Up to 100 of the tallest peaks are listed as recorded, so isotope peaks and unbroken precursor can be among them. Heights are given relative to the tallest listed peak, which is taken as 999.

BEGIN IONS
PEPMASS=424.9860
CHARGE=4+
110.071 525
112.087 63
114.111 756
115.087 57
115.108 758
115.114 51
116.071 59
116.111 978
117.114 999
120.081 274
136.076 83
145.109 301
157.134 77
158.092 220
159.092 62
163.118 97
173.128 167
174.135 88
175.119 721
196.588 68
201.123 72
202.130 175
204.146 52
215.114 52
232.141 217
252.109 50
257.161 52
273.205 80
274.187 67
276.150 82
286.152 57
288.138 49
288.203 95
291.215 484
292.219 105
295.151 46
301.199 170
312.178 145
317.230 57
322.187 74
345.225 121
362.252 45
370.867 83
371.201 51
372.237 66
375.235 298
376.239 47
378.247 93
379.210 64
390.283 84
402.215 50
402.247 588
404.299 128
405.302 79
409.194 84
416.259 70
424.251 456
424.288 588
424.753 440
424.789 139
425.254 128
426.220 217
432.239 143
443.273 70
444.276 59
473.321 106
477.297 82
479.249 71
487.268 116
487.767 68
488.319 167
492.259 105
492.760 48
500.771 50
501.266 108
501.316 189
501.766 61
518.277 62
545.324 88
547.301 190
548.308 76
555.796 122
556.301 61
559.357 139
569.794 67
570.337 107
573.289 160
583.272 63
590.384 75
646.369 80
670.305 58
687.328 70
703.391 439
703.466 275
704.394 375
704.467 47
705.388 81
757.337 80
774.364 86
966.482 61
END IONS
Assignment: [iTRAQ4plex]-MIEERPTHAITVR (99%)
Modified residues: an iTRAQ 4-plex tag on the N-terminus
Molecular formula: C70[13C]3H125N22[15N]O21S
Calculated monoisotopic mass: 1695.9212 Da
Precursor error: -3.7 ppm
Bond coverage: 9 of 12
Taxon: Mus musculus
Order not fixed by the main ion series: I2-E3, E4-R5, P6-T7
Peak labels:
175.119 → y1
274.187 → y2
375.235 → y3
488.319 → y4
559.357 → y5
276.150 → b1
518.277 → b3
402.215 → b5^2
501.266 → b7^2
569.794 → b8^2
158.092 → y1-NH3
257.161 → y2-NH3
492.259 → b7-H2O^2
322.187 → internal HAI
110.071 → imm H
112.087 → imm R-NH3
145.109 → tag ion
114.111 → tag reporter
115.108 → tag reporter
115.114 → tag reporter
116.111 → tag reporter
117.114 → tag reporter
376.239 → y3 isotope
492.760 → b7-H2O^2 isotope
501.766 → b7^2 isotope

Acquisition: In terms of species, the sample is from Mus musculus. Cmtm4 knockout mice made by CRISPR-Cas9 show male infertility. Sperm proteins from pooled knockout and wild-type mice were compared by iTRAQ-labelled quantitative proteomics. Experimental condition: material: sperm; itraq mix: Cmtm4 knockout and wild type. The digesting enzyme was trypsin. Mass spectrometer: Q Exactive.